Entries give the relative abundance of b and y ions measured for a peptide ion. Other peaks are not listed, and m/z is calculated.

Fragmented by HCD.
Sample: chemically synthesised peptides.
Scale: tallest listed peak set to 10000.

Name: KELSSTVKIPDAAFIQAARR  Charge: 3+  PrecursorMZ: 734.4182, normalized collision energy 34
175.119 (7855) <y1>
258.145 (1785) <b2>
371.229 (2143) <b3>
458.261 (893) <b4>
502.293 (7676) <y9++>
545.293 (714) <b5>
601.353 (1250) <y5>
608.333 (10000) <y11++>
646.341 (714) <b6>
664.875 (6249) <y12++>
728.923 (8929) <y13++>
745.409 (1964) <b7>
778.457 (4822) <y14++>
828.981 (4286) <y15++>
872.497 (6427) <y16++>
873.504 (1785) <b8>
916.013 (8394) <y17++>
932.542 (536) <y8>
972.555 (6427) <y18++>
1003.580 (1964) <y9>
1037.076 (2143) <y19++>
1215.659 (3392) <y11>

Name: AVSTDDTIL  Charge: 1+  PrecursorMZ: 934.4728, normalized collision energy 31
171.113 (7012) <b2>
245.186 (1169) <y2>
258.145 (3506) <b3>
359.193 (1299) <b4>
474.219 (5195) <b5>
589.246 (3635) <b6>
690.294 (10000) <b7>
803.378 (1688) <b8>

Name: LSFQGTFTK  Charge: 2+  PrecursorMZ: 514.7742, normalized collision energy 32
147.113 (1200) <y1>
201.123 (3501) <b2>
248.160 (1700) <y2>
341.182 (300) <y6++>
395.229 (1801) <y3>
414.716 (1400) <y7++>
496.277 (900) <y4>
553.298 (9302) <y5>
681.357 (5098) <y6>
828.425 (8701) <y7>
915.457 (10000) <y8>

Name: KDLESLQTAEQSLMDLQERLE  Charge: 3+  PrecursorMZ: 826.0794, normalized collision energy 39
148.060 (6988) <y1>
244.129 (2650) <b2>
261.145 (2529) <y2>
357.213 (964) <b3>
407.719 (843) <b7++>
417.246 (4576) <y3>
458.243 (1085) <b8++>
486.256 (2049) <b4>
546.288 (4218) <y4>
573.288 (2049) <b5>
674.347 (5421) <y5>
686.372 (3374) <b6>
787.431 (10000) <y6>
814.430 (3253) <b7>
902.458 (8194) <y7>
915.478 (2049) <b8>
986.515 (1807) <b9>
1033.498 (6624) <y8>
1115.558 (1446) <b10>
1146.582 (2288) <y9>
1233.614 (2049) <y10>

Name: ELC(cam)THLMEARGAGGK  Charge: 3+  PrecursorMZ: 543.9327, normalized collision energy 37
147.113 (2700) <y1>
204.134 (900) <y2>
243.134 (1000) <b2>
261.156 (1300) <y3>
308.680 (4299) <y7++>
332.193 (300) <y4>
373.201 (1000) <y8++>
389.214 (1200) <y5>
403.165 (300) <b3>
438.721 (2900) <y9++>
495.263 (3701) <y10++>
545.315 (300) <y6>
563.793 (6699) <y11++>
614.317 (3601) <y12++>
616.353 (2700) <y7>
621.292 (700) <b10++>
641.271 (400) <b5>
685.321 (600) <b12++>
694.332 (5400) <y13++>
742.343 (1700) <b14++>
745.395 (3899) <y8>
750.874 (700) <y14++>
754.355 (200) <b6>
876.436 (10000) <y9>
989.520 (7002) <y10>
1126.579 (900) <y11>

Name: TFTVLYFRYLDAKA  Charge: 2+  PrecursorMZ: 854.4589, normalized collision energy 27
218.150 (5000) <y2>
249.123 (5000) <b2>
289.187 (10000) <y3>
350.171 (6250) <b3>
404.214 (1250) <y4>
449.239 (3750) <b4>
562.324 (1250) <b5>
679.877 (2500) <y11++>
680.361 (1250) <y6>
730.401 (7500) <y12++>
983.531 (2500) <y8>
1146.594 (10000) <y9>
1259.678 (6250) <y10>
1304.704 (3750) <b10>
1419.731 (10000) <b11>
1490.768 (5000) <b12>

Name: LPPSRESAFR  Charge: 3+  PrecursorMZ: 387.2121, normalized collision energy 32
175.119 (900) <y1>
211.144 (200) <b2>
383.204 (100) <y6++>
426.720 (600) <y7++>
475.246 (10000) <y8++>
480.257 (300) <y4>
523.773 (1801) <y9++>
609.299 (300) <y5>

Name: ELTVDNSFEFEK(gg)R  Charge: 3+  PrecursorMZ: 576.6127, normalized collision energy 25
175.119 (1000) <y1>
243.134 (2900) <b2>
344.182 (300) <b3>
347.188 (1400) <y4++>
411.709 (600) <y5++>
417.257 (2000) <y2>
485.243 (1300) <y6++>
528.759 (1400) <y7++>
546.299 (2900) <y3>
558.277 (500) <b5>
585.781 (1500) <y8++>
643.294 (10000) <y9++>
672.320 (200) <b6>
692.828 (4299) <y10++>
743.352 (7798) <y11++>
759.352 (500) <b7>
822.410 (5298) <y5>
969.479 (2300) <y6>
1056.511 (1300) <y7>
1285.581 (700) <y9>

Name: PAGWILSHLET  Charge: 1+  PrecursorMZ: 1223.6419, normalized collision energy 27
226.119 (200) <b3>
412.198 (1700) <b4>
499.251 (2800) <y4>
525.282 (2600) <b5>
586.283 (3301) <y5>
638.366 (2800) <b6>
699.367 (3501) <y6>
725.398 (2500) <b7>
812.451 (1500) <y7>
862.457 (7300) <b8>
975.541 (10000) <b9>
998.531 (400) <y8>
1055.552 (1600) <y9>
1104.584 (9199) <b10>
1126.589 (500) <y10>